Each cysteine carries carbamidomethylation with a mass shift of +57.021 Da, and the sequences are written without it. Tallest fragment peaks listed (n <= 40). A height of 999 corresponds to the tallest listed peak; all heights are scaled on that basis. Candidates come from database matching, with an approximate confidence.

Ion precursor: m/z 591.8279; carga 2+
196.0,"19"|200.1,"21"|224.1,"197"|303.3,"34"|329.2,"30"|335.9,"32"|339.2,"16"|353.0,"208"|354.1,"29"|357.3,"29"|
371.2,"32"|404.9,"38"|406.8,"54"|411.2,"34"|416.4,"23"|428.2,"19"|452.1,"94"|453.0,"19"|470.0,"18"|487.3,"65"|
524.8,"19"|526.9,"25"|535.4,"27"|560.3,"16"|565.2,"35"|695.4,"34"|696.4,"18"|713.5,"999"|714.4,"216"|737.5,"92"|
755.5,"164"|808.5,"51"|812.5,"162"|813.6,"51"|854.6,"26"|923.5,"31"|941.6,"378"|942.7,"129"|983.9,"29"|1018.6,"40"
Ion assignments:
303.3 y2 +RK
416.4 y3 +I
487.3 y4 +A
713.5 y6 +PE
357.3 y6²⁺
812.5 y7 +V
406.8 y7²⁺
941.6 y8 +E
535.4 y9²⁺ +Q
371.2 b3 +[Acetyl]-AQE
695.4 y6-H2O
224.1 b2-H2O
1018.6 b9-H2O
714.4 y6 M+1
813.6 y7 M+1
942.7 y8 M+1
Best candidate: [Acetyl]-AQEVPEAIRK (prob. 0.75)

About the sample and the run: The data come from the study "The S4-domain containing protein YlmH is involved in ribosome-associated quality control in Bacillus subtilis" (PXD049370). The sample material stems from Bacillus subtilis subsp. subtilis str. 168. Experimental condition: strain: 168; material: cells; medium: LB; extract: anti-FLAG affinity pull-down, in-gel tryptic digest. Enzymatic digestion was performed using trypsin. The experiment used Q Exactive Plus as its mass spectrometer. The fragment scans are low resolution (about ±0.5 m/z).